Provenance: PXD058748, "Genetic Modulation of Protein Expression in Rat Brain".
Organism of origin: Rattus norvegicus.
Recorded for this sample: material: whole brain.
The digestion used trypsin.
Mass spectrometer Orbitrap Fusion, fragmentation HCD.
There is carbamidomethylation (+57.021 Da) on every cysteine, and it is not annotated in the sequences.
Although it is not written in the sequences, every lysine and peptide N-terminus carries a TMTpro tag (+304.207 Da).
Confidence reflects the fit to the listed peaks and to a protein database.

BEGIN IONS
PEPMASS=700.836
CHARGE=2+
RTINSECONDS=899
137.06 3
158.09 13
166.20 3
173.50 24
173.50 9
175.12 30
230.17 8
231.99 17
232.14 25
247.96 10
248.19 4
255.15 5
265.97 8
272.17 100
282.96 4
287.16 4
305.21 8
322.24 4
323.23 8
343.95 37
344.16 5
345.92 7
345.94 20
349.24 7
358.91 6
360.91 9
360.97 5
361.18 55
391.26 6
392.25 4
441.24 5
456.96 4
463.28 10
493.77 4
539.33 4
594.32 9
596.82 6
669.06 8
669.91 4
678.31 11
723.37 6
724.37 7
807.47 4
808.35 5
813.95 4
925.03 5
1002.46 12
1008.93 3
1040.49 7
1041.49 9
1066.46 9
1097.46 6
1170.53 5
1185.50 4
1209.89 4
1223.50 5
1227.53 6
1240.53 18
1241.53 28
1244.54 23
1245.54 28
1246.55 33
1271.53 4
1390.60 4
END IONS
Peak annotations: 175.12 [y1], 232.14 [y2], 361.18 [y3], 678.31 [y6], 392.25 [b1], 463.28 [b2], 594.32 [b3], 723.37 [b4], 1040.49 [b7], 158.09 [y1-NH3], 344.16 [y3-NH3], 305.21 [intact tag]
Rank 1: SAMETTDEGR
Posterior probability: 99%
Modified residues: only the fixed ones
Elemental formula: C49[13C]7H94N14[15N]2O23S
Intensity explained: 24%
Source protein: RB1-inducible coiled-coil protein 1 (Rb1cc1, D3ZHK4)
Position in protein: 1420-1429
Species: Rattus norvegicus
Stretches of unproven order: T5-D7